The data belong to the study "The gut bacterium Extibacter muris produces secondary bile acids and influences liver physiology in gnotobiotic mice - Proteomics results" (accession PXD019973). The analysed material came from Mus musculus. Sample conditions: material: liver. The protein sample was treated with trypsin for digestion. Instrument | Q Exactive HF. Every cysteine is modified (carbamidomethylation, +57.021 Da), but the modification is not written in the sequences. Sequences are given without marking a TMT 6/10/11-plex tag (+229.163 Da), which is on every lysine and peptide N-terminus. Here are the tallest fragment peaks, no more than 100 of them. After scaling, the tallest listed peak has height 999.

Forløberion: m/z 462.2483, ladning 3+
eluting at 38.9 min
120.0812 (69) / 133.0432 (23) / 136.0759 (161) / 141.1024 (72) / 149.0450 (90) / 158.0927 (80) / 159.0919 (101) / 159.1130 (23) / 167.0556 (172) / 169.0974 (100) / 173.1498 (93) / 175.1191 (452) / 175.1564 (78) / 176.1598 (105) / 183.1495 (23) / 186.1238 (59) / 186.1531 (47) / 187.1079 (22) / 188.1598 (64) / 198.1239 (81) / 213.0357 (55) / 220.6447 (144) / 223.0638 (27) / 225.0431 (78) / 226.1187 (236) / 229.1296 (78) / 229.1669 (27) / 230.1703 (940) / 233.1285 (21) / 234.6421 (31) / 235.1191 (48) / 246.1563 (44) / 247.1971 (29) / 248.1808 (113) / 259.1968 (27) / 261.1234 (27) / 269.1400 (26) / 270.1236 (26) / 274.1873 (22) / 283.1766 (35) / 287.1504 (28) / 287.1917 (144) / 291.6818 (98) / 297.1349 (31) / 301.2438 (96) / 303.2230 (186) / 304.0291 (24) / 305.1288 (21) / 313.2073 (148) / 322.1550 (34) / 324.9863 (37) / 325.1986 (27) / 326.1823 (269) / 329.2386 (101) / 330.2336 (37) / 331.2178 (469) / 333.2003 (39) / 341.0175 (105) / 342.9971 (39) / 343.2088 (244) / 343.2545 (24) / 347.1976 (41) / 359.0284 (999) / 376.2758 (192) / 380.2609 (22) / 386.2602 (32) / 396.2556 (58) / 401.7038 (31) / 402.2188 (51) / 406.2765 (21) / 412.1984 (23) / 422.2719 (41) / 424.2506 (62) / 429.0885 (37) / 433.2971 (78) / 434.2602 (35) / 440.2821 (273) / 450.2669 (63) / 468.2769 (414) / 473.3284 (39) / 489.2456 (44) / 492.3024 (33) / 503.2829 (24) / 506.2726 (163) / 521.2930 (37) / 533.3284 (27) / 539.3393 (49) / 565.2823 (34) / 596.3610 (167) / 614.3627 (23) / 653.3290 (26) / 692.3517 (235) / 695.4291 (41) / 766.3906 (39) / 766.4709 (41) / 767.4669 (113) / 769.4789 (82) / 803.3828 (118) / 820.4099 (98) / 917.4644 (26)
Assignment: THPQWYPAR, 99%
Molecular formula: C62[13C]4H94N17[15N]O15
Monoisotopic mass: 1383.7251 Da
Mass error: -1.4 ppm
Share of listed intensity explained: 45%
Protein match: Very-long-chain enoyl-CoA reductase (Tecr, Q9CY27)
Location: 39-47
Interpreted peaks: 175.1191 -> y1, 246.1563 -> y2, 343.2088 -> y3, 506.2726 -> y4, 692.3517 -> y5, 820.4099 -> y6, 917.4644 -> y7, 331.2178 -> b1, 468.2769 -> b2, 234.6421 -> b2^2, 347.1976 -> b4^2, 158.0927 -> y1-NH3, 229.1296 -> y2-NH3, 325.1986 -> y3-H2O, 326.1823 -> y3-NH3, 489.2456 -> y4-NH3, 803.3828 -> y6-NH3, 450.2669 -> b2-H2O, 303.2230 -> a1, 440.2821 -> a2, 412.1984 -> internal-PQW, 136.0759 -> Y immonium, 159.0919 -> W immonium, 230.1703 -> intact tag